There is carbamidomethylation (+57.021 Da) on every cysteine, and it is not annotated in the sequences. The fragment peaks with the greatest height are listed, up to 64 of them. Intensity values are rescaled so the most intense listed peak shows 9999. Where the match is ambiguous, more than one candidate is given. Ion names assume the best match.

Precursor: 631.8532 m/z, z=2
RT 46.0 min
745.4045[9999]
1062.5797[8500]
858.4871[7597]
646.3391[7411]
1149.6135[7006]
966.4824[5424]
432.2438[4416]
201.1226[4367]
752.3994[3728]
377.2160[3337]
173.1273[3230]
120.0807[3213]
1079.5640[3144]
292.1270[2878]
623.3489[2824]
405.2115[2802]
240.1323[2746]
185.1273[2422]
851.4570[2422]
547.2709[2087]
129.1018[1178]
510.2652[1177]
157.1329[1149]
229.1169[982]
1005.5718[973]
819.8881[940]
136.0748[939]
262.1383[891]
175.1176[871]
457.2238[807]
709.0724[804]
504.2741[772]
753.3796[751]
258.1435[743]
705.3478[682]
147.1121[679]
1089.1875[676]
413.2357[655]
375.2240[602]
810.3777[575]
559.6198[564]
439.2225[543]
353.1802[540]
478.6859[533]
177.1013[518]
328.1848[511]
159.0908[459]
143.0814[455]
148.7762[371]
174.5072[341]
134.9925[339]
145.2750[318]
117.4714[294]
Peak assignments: 147.1121 [y1], 262.1383 [y2], 375.2240 [y3], 432.2438 [y4], 547.2709 [y5], 646.3391 [y6], 745.4045 [y7], 858.4871 [y8], 1062.5797 [y10], 1149.6135 [y11], 201.1226 [b2], 258.1435 [b3], 405.2115 [b4], 129.1018 [y1-H2O], 240.1323 [b3-H2O], 173.1273 [a2], 377.2160 [a4], 229.1169 [int(ID)], 292.1270 [int(SGF)], 120.0807 [immonium F]
Likeliest peptide: ISGFLVVDGIDK 0.99
Modifications: none | Elemental formula: C58H95N13O18 | Calculated monoisotopic mass: 1261.6918 Da | Mass error: +0.0 ppm | Intensity explained: 67% | Bonds covered: 11 of 11 | Precursor neutral mass: 1261.692 Da | Order not shown by the fragments: none

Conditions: The sample analysed here came from Homo sapiens. MS2 fragmentation method: HCD.